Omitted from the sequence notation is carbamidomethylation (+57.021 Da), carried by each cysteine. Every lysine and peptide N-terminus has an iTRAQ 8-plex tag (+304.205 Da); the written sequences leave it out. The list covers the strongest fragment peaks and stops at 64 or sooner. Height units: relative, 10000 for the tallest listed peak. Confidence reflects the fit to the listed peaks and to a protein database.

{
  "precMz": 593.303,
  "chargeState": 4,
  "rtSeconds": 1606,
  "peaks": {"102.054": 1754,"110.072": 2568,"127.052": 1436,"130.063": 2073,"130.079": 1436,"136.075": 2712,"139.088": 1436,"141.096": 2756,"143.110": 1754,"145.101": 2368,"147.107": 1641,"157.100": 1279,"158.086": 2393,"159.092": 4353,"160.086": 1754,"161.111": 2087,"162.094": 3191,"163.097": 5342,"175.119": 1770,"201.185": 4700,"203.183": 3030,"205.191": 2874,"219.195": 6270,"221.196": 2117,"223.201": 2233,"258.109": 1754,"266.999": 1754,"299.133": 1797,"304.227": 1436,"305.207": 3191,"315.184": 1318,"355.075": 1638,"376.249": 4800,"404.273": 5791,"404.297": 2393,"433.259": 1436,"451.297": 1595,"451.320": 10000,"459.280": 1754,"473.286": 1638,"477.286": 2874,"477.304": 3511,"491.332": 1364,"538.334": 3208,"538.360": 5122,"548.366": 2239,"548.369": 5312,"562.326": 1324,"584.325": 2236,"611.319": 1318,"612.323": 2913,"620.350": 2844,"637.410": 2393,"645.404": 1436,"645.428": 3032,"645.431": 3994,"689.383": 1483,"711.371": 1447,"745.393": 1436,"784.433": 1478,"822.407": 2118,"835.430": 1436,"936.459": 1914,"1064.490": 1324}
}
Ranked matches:
1. VSESDNNEGSSFPAPPK - high, 90%
Calculated mass: 2369.1960 Da
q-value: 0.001
Protein: SH3 domain-containing protein (FYB1, A0ABI8A5H9)
Location: 683-699
Order not shown by the fragments: V1-E3, S4-D5, N7-A14
Assignments: 451.320 y1 +K; 548.369 y2 +P; 645.428 y3 +P; 620.350 b3 +VSE; 822.407 b5 +SD; 936.459 b6 +N; 689.383 b4-H2O; 102.054 E immonium

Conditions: Source species: Felis catus. Sample details: time: 7 days post-infection. Digest: trypsin. Acquisition was done on TripleTOF 5600.